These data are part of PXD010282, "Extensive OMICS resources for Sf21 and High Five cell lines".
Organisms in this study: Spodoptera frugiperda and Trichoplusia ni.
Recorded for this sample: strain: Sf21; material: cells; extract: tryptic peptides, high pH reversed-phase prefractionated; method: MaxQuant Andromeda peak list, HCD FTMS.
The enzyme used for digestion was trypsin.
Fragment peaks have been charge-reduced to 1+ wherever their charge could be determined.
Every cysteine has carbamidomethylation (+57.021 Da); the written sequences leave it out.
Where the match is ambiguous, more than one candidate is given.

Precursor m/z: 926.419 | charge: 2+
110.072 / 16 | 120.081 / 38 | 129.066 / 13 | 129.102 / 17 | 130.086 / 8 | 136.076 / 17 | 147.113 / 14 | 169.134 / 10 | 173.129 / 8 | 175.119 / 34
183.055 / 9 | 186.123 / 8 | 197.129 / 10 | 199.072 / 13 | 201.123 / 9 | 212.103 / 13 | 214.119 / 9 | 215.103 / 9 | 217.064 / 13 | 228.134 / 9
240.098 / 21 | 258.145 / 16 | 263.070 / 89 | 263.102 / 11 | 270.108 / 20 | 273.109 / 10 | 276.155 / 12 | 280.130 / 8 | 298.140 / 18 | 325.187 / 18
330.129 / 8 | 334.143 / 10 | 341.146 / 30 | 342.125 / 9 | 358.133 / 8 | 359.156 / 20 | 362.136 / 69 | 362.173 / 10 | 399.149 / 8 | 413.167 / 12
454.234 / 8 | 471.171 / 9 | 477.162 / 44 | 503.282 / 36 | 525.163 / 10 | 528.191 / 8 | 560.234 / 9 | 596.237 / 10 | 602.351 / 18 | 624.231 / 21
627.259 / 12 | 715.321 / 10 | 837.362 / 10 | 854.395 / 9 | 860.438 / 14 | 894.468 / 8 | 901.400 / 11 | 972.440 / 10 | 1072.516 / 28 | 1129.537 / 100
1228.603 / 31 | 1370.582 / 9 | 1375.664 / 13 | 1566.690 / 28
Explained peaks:
y1 +K 147.113
y2 +E 276.155
y4 +NI 503.282
y5 +V 602.351
y7 +EE 860.438
y9 +PD 1072.516
y10 +G 1129.537
y11 +V 1228.603
y12 +F 1375.664
b2 +M[Oxidation]D 263.070
b3 +V 362.136
b4 +D 477.162
b5 +F 624.231
y1-H2O 129.102
y1-NH3 130.086
y2-H2O 258.145
b2-CH4SO 199.072
b3-CH4SO 298.140
b4-CH4SO 413.167
b5-CH4SO 560.234
a3 334.143
a5 596.237
int VN-CO 186.123
int VN 214.119
int DV 215.103
int NI 228.134
int DF 263.102
int GPD 270.108
int DVD 330.129
int VDF 362.173
int GPDE 399.149
int PDEE 471.171
imm F 120.081
Likeliest peptide: M[Oxidation]DVDFVGPDEEVNIEK, high, 99%
Matched intensity: 64%
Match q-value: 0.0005
Residues the ladder does not order: M1-D2, P8-D9, N13-I14